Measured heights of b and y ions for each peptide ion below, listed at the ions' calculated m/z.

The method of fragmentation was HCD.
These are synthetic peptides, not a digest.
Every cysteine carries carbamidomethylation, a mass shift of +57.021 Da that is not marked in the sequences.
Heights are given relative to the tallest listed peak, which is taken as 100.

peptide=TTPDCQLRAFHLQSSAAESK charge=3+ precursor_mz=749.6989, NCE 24
Masse 1022.997, Int. 100 [y18++]
Masse 1007.476, Int. 27 [b18++]
Masse 203.103, Int. 23 [b2]
Masse 234.145, Int. 21 [y2]
Masse 664.314, Int. 14 [b11++]
Masse 916.957, Int. 13 [y16++]
Masse 920.468, Int. 9 [y9]
Masse 720.856, Int. 9 [b12++]
Masse 529.267, Int. 5 [y10++]
Masse 147.113, Int. 5 [y1]
Masse 1050.992, Int. 5 [b19++]
Masse 679.326, Int. 5 [y7]
Masse 974.471, Int. 5 [y17++]
Masse 784.886, Int. 4 [b13++]
Masse 807.384, Int. 4 [y8]
Masse 836.942, Int. 4 [y15++]
Masse 1190.562, Int. 4 [b10]
Masse 907.436, Int. 3 [b16++]

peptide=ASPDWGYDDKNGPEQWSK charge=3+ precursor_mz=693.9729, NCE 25
Masse 961.421, Int. 100 [y16++]
Masse 855.381, Int. 69 [y14++]
Masse 762.342, Int. 55 [y13++]
Masse 912.895, Int. 32 [y15++]
Masse 159.076, Int. 17 [b2]
Masse 594.786, Int. 13 [y10++]
Masse 733.831, Int. 10 [y12++]
Masse 945.442, Int. 10 [y8]
Masse 147.113, Int. 10 [y1]
Masse 652.299, Int. 8 [y11++]
Masse 831.400, Int. 4 [y7]
Masse 537.272, Int. 4 [y9++]
Masse 774.378, Int. 4 [y6]
Masse 473.225, Int. 3 [y8++]
Masse 420.224, Int. 3 [y3]
Masse 234.145, Int. 3 [y2]

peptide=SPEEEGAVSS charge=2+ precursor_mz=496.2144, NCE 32
Masse 193.082, Int. 100 [y2]
Masse 700.278, Int. 73 [b7]
Masse 106.050, Int. 51 [y1]
Masse 314.135, Int. 17 [b3]
Masse 629.241, Int. 17 [b6]
Masse 799.347, Int. 15 [b8]
Masse 443.177, Int. 15 [b4]
Masse 185.092, Int. 11 [b2]